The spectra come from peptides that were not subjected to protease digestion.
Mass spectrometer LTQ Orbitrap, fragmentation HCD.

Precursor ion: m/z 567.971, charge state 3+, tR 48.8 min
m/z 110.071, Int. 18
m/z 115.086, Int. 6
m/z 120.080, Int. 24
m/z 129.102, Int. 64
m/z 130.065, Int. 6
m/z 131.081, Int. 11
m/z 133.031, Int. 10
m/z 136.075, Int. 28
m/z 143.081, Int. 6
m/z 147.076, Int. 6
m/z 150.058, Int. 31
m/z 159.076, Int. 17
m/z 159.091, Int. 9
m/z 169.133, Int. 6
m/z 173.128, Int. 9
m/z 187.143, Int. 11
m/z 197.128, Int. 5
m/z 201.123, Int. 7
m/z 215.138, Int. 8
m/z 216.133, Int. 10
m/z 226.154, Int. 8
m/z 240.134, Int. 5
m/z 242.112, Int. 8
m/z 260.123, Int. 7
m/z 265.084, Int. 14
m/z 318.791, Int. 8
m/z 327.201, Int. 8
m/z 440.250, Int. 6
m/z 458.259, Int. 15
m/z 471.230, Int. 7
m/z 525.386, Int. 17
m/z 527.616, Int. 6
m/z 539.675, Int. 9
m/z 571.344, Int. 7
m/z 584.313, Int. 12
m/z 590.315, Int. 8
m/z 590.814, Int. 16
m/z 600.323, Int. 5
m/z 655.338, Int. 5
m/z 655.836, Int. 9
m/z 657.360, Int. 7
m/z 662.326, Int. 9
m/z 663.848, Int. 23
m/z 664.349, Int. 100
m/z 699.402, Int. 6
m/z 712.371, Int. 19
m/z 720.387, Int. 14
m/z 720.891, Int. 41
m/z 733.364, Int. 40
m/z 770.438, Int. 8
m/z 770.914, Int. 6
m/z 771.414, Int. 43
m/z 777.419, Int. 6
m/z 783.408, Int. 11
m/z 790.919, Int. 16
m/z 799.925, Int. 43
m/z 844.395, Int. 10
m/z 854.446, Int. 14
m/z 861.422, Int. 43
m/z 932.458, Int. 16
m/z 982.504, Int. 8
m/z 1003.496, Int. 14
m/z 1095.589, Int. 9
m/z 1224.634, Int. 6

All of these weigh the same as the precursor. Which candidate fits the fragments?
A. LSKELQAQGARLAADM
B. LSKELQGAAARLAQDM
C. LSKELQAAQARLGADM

It's C: LSKELQAAQARLGADM. Looking at matched b and y ions, we get 9 for A, 8 for B and 12 for C.

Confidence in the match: very high
What each peak is: 150.06 is y1 | 173.13 is a2 | 201.12 is b2 | 265.08 is y2 | 440.25 is b4-H2O | 458.26 is b4 | 571.34 is b5 | 662.33 is y6 | 699.40 is b6 | 733.36 is y7 | 770.44 is b7 | 844.40 is y8-NH3 | 861.42 is y8 | 932.46 is y9 | 1003.50 is y10